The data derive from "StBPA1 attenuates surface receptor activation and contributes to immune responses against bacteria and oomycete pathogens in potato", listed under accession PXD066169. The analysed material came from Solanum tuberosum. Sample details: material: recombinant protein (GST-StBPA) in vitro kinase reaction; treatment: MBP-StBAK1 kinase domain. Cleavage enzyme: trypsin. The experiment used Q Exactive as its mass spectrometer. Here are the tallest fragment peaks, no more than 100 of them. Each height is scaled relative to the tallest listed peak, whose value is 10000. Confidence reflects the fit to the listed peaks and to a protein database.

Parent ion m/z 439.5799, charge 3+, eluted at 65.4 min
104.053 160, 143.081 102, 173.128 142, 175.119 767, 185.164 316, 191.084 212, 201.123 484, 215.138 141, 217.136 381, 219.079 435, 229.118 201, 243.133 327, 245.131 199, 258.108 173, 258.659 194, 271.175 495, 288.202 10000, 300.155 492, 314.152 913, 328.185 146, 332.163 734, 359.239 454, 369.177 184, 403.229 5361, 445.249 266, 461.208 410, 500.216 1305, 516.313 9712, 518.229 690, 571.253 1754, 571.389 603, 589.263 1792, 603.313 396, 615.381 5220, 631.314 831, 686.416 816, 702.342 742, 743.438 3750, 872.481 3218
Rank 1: ISMLEGAVLDIR, confident, 99%
Modifications: none
Matched intensity: 87%
Backbone bonds with an ion: 10 of 11
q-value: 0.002
Organism: Schistosoma japonicum
Measured neutral mass: 1315.718 Da
Specificity: one end was not made by the enzyme
What each peak is:
104.053 imm. M
173.128 a2
175.119 y1
191.084 internal SM-CO
201.123 b2
215.138 internal LE-CO
217.136 internal ML-CO
219.079 internal SM
229.118 internal LD
243.133 internal LE
245.131 internal ML
258.108 internal EGA
258.659 y4²⁺
271.175 y2-NH3
288.202 y2
300.155 internal LEG
314.152 b3-H2O
328.185 internal VLD
332.163 b3
403.229 y3
445.249 b4
461.208 internal SMLE
516.313 y4
603.313 a6
615.381 y5
631.314 b6
686.416 y6
702.342 b7
743.438 y7
872.481 y8